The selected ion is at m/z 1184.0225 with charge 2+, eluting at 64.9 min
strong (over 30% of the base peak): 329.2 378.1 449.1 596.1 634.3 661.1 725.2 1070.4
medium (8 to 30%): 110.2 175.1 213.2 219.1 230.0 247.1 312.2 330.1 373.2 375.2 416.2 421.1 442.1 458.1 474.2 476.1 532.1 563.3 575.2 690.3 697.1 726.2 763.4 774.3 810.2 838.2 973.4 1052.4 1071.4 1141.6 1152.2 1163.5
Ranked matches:
1. C[Pyro-carbamidomethyl]PHAM[Oxidation]EIC[Carbamidomethyl]NNAPPLEAFSPGR [likely, 70%]
Assignments: 1070.4 (y10); 329.2 (y3); 378.1 (b3); 725.2 (b6); 449.1 (b4); 634.3 (y6); 596.1 (b5); 838.2 (b7); 416.2 (y4); 563.3 (y5); 421.1 (a4); 973.4 (y9); 1141.6 (y11); 110.2 (H immonium); 763.4 (y7); 1071.4 (y10 isotope); 175.1 (y1); 810.2 (a7); 697.1 (a6); 726.2 (b6 isotope); 312.2 (y3-17); 1052.4 (y10-18)

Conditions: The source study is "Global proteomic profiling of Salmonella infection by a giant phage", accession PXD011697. The analysed material came from Salmonella phage SPN3US. Recorded for this sample: material: cells; medium: M9CA medium with glucose. Enzyme: trypsin. The measurements were made on Orbitrap Fusion Lumos. Fragment m/z values are accurate only to about 0.5.